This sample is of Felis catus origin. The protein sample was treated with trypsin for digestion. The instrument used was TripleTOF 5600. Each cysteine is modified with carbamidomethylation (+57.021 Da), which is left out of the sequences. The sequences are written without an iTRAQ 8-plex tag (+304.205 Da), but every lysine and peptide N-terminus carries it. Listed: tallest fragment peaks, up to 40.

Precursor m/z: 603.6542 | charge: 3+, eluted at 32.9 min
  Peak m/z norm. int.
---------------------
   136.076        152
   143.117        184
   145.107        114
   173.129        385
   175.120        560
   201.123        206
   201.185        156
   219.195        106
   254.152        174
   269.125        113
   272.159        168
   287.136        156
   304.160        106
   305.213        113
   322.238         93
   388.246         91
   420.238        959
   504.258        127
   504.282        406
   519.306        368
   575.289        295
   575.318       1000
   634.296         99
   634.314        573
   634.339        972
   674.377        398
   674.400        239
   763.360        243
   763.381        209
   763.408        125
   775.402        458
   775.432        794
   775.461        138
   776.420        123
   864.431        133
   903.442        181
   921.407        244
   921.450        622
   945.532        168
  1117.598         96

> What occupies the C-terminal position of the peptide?
The residue is arginine (R).

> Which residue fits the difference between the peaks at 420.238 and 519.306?
The observed gap, 99.068, agrees with the residue mass of valine (V), 99.068.

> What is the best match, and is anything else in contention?
DVDETGITVASLER
Chance of being right: 99%

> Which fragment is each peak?
internal TV-CO at 173.13; y1 at 175.12; internal TV at 201.12; internal TGI-H2O at 254.15; internal TGI at 272.16; y2-NH3 at 287.14; y2 at 304.16; whole tag at 305.21; b1 at 420.24; y4 at 504.28; b2 at 519.31; y5 at 575.32; b3 at 634.34; y6 at 674.38; b4 at 763.38; y7 at 775.43; b5 at 864.43; b6-H2O at 903.44; b6 at 921.45; y9 at 945.53

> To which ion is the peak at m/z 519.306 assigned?
m/z 519.306 is labelled b2, which refers to the first 2 residues (DV), charge 1+.